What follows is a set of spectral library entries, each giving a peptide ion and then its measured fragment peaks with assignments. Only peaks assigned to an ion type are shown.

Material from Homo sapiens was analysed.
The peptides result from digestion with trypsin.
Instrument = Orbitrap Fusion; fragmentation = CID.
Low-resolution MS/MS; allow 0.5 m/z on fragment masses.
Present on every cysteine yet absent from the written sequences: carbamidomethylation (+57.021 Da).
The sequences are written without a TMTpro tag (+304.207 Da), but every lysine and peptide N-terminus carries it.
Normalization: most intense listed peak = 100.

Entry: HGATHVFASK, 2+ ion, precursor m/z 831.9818
m=442.18;h=30 (b1)
m=499.24;h=13 (b2)
m=538.33;h=46 (y2)
m=570.24;h=22 (b3)
m=609.32;h=30 (y3)
m=671.36;h=21 (b4)
m=756.41;h=59 (y4)
m=808.32;h=25 (b5)
m=823.01;h=100 (p-H2O++)
m=855.48;h=29 (y5)
m=907.51;h=31 (b6)
m=992.60;h=13 (y6)
m=1054.60;h=23 (b7)
m=1055.79;h=17 (b7 isotope)
m=1093.70;h=22 (y7)
m=1125.58;h=26 (b8)
m=1221.73;h=35 (y9)
m=1222.69;h=17 (y9 isotope)
Reliability: 99%

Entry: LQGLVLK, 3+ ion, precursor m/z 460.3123
m=282.77;h=10 (y2++)
m=332.25;h=6 (y3++)
m=358.78;h=19 (b4++)
m=408.27;h=100 (b5++)
m=451.32;h=42 (y1)
m=452.29;h=6 (y1 isotope)
m=564.37;h=29 (y2)
m=565.35;h=7 (y2 isotope)
m=603.28;h=3 (b3)
m=663.55;h=3 (y3)
m=716.50;h=13 (b4)
m=717.47;h=5 (b4 isotope)
m=815.57;h=12 (b5)
m=816.49;h=4 (b5 isotope)
Reliability: 99%